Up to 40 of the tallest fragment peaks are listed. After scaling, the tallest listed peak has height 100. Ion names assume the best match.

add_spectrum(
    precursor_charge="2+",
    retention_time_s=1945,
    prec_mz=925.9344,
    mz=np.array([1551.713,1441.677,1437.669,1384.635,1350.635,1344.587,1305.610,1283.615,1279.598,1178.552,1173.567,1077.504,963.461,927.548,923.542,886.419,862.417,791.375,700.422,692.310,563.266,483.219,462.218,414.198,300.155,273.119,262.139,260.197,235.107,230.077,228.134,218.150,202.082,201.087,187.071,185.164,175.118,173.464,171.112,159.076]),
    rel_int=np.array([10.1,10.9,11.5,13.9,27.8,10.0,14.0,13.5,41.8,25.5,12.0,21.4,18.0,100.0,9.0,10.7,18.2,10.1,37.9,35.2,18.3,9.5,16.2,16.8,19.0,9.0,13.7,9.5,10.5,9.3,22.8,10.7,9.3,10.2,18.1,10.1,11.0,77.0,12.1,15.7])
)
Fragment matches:
262.139 → y(2) +DK
462.218 → y(4) +AE
563.266 → y(5) +T
692.310 → y(6) +E
791.375 → y(7) +V
862.417 → y(8) +A
963.461 → y(9) +T
1077.504 → y(10) +N
1178.552 → y(11) +T
1279.598 → y(12) +T
1350.635 → y(13) +A
1437.669 → y(14) +S
1551.713 → y(15) +N
187.071 → b(2) +DA
300.155 → b(3) +I
414.198 → b(4) +N
483.219 → b(5)-H2O
159.076 → a(2)
171.112 → int(AV)
201.087 → int(AE)
202.082 → int(NS)
228.134 → int(IN)
273.119 → int(NSA)
Candidates: {"DAINSATTNTAVETAEDK": "very strong"}
PTMs: none
Formula: C74H123N21O34
Calculated monoisotopic mass: 1849.8541 Da
Bonds covered: 14 of 17
Neutral mass: 1849.854 Da

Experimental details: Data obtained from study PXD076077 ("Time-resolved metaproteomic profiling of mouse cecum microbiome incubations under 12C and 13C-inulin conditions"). Proteins were cut into peptides with trypsin. Run on Orbitrap Fusion, fragmented with HCD.